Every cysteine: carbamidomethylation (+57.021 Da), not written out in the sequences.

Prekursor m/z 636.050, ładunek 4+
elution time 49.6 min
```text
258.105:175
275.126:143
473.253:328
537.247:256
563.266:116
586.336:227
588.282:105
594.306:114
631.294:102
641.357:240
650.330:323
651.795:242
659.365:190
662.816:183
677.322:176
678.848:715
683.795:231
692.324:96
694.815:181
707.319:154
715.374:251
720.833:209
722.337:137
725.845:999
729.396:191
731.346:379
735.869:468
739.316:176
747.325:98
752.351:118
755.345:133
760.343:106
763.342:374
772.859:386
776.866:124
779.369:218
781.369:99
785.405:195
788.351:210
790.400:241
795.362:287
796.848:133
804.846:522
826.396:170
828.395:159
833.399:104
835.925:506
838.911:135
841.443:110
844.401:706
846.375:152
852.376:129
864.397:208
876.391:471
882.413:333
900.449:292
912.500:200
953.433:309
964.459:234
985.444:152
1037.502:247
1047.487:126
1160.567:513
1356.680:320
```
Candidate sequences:
#1 HHVVVSMPEHSAEHGQELGGTM(+15.99)R: 99%
Modified residues: oxidation on M22 | Molecular formula: C105H165N35O35S2 | Matched intensity: 32% | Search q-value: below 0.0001 | From protein: CTP synthase (BN1205_105030, B6KVB6) | Protein positions: 505-527 | Precursor neutral mass: 2540.171 Da | Order not shown by the fragments: P8-E9, S11-E13, G15-Q16, G19-R23
Fragment annotation:
y16^2: 876.391
y14-CH4SO^2: 731.346
y14^2: 763.342
b4: 473.253
y6: 650.330
y18-CH4SO^2: 953.433
y5: 537.247
y7-CH4SO: 715.374
b7: 790.400
b6-H2O: 641.357
y9: 964.459
y6-CH4SO: 586.336
y7: 779.369
b13^2: 720.833
b6: 659.365
y13-CH4SO^2: 662.816
y13^2: 694.815
y18^2: 985.444
b2: 275.126
b16^3: 588.282
b17^3: 631.294

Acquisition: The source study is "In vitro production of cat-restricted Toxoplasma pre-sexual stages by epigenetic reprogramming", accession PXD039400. Species listed for the study: Homo sapiens and Toxoplasma gondii RH. Conditions of this sample: strain: RH AP2XII-1 mAID / AP2XI-2 mAID; material: infected human foreskin fibroblast cells; genotype: AP2XII-1 and AP2XI-2 conditional double knockdown (auxin-inducible degron); treatment: indole-3-acetic acid (AP2 depletion); time: 48 h; medium: DMEM with 10% fetal bovine serum. The digesting enzyme was trypsin. The instrument used was Q Exactive HF.